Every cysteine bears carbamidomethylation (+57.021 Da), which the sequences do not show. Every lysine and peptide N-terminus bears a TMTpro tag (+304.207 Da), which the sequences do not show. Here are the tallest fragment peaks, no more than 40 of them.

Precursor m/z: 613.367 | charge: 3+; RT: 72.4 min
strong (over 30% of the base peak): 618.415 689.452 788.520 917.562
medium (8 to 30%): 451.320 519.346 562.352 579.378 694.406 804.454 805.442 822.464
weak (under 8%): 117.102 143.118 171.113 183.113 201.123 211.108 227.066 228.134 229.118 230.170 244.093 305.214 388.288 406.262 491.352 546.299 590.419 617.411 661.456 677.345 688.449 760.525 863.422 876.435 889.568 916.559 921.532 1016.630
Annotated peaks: y1 +K 451.320 | y2 +Q 579.378 | y3 +D 694.406 | y4 +Q 822.464 | y5 +V 921.532 | b1 +T 406.262 | b2 +I 519.346 | b3 +V 618.415 | b4 +A 689.452 | b5 +V 788.520 | b6 +E 917.562 | b7 +V 1016.630 | y2-NH3 562.352 | y4-H2O 804.454 | y4-NH3 805.442 | a2 491.352 | a3 590.419 | a4 661.456 | a5 760.525 | a6 889.568 | int(VA-CO) 143.118 | int(VA) 171.113 | int(VE-CO) 201.123 | int(VE-H2O) 211.108 | int(VQ) 228.134 | int(VE) 229.118 | int(QD) 244.093 | cleaved tag 305.214
First choice: TIVAVEVQDQK (99%)
PTMs: only the fixed ones
Chemical formula: C69[13C]14H142N16[15N]4O25
Monoisotopic mass: 1837.0806 Da
Intensity explained: 91%
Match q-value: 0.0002
From protein: Kinesin-like protein KIF1A (Kif1a, F1M4A4)

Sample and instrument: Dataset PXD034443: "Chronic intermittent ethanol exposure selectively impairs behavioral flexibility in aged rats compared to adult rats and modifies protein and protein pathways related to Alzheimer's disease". The sample was sourced from Rattus norvegicus. Sample details: material: hippocampus; time: young adult (8 weeks old at start); tmt mix: ethanol gavage and water gavage rats; fraction: 2. Digestion protease: trypsin. MS/MS acquired on Q Exactive HF.